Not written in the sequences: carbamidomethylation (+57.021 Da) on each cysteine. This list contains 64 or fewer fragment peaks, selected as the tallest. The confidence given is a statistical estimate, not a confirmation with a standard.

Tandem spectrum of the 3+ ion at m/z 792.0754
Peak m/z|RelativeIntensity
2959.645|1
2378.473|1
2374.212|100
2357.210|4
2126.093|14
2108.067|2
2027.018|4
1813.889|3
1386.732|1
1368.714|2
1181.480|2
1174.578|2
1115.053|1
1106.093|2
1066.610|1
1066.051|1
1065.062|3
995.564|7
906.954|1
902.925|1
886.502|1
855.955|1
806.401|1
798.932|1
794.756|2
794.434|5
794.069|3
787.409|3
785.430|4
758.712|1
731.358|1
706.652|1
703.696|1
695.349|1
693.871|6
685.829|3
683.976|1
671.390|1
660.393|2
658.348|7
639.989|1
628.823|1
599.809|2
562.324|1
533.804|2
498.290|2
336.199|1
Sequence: TFVK(hib)NIHDQSMTNINDGLLK
Confidence: 40%
Could also be: something unlisted (60%)
Precursor neutral mass: 2373.204 Da
Fragment assignments:
b4 562.324
b10 2+ 628.823
b5-H2O 658.348
b11-NH3 2+ 685.829
y8 886.502
y16 2+ 906.954
y17 2027.018
y18-H2O 2108.067
y18 2126.093
p 2374.212

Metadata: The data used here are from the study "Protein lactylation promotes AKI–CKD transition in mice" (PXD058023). Source organism: Mus musculus. Conditions of this sample: material: kidney. Enzyme used for proteolysis: trypsin. The spectra were recorded on timsTOF Pro. Note that fragments of known charge are reported as if singly charged.